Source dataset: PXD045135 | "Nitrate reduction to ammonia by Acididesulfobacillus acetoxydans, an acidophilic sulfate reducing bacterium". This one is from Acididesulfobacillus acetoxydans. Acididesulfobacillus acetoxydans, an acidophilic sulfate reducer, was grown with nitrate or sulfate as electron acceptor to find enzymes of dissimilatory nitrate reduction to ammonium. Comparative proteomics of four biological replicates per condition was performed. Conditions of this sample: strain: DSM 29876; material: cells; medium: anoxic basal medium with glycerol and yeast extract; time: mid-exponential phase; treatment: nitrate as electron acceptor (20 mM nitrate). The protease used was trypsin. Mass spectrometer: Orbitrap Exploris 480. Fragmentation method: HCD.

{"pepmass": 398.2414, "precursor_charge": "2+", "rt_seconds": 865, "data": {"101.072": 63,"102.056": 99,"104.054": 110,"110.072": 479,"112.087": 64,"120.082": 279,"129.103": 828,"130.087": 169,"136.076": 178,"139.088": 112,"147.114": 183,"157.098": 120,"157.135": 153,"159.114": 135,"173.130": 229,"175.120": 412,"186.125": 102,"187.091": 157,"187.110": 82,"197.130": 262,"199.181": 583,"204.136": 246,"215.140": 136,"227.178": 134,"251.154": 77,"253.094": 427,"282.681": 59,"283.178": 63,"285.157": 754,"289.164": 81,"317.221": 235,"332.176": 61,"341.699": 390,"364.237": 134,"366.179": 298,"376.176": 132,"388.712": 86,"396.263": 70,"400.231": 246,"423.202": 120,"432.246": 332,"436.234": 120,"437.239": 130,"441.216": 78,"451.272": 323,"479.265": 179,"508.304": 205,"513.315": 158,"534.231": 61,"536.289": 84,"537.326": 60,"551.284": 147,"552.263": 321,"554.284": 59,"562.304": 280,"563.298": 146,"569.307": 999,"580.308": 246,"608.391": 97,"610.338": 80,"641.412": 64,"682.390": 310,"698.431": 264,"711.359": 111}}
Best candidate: LLHDIGK (45%); or LLHDLGK (45%)
The sequence fits with Ile and with Leu.
Precursor neutral mass: 794.468 Da
Peaks accounted for, taking the likeliest candidate: immonium H (110.072), y1-H2O (129.103), y1-NH3 (130.087), y1 (147.114), y2-H2O (186.125), y2-NH3 (187.110), a2 (199.181), y2 (204.136), b2 (227.178), y5(2+) (285.157), y3 (317.221), y6(2+) (341.699), b3 (364.237), int. LHD (366.179), int. HDIG (423.202), y4 (432.246), a4 (451.272), b4 (479.265), y5 (569.307), y6 (682.390)